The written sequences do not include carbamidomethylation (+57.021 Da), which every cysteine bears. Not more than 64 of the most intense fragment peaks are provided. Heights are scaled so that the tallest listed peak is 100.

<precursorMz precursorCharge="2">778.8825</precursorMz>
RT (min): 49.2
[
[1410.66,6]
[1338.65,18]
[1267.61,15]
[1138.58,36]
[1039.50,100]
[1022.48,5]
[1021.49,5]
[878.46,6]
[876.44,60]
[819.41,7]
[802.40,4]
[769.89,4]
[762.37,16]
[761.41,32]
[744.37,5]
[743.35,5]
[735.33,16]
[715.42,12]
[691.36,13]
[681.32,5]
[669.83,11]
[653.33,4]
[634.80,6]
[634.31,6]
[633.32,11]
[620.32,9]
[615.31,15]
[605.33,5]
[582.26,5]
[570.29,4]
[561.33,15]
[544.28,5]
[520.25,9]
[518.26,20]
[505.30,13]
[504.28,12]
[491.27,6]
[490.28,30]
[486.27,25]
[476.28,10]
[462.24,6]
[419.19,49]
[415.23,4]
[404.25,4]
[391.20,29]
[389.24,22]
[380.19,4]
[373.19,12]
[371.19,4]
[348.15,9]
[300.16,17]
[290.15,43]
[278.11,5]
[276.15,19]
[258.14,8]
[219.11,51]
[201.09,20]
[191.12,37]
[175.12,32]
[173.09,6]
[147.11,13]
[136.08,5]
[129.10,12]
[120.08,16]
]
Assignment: AFAEVYGQADTKEK - 99%
Mods: none
Elemental formula: C69H105N17O24
Calculated mass: 1555.7518 Da
Mass error: -0.9 ppm
Explained intensity: 67%
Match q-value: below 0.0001
Neutral mass: 1555.750 Da
Fragment matches: y1 (147.11), y2 (276.15), y3 (404.25), y4 (505.30), y5 (620.32), y6 (691.36), y7 (819.41), y8 (876.44), y9 (1039.50), y10 (1138.58), y11 (1267.61), y11^2 (634.31), y12 (1338.65), y12^2 (669.83), b2 (219.11), b3 (290.15), b4 (419.19), b5 (518.26), b6 (681.32), b13 (1410.66), y1-H2O (129.10), y2-H2O (258.14), y7-NH3 (802.40), y9-H2O (1021.49), y9-NH3 (1022.48), a2 (191.12), a4 (391.20), a6 (653.33), int(AE-CO) (173.09), int(AE) (201.09), int(AEV) (300.16), int(FAE) (348.15), immonium F (120.08), immonium Y (136.08), y11^2+i (634.80)

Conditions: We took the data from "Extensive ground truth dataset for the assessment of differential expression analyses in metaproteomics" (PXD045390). Enzymatic digestion was performed using trypsin. Spectra were recorded on Orbitrap Exploris 480 using HCD fragmentation.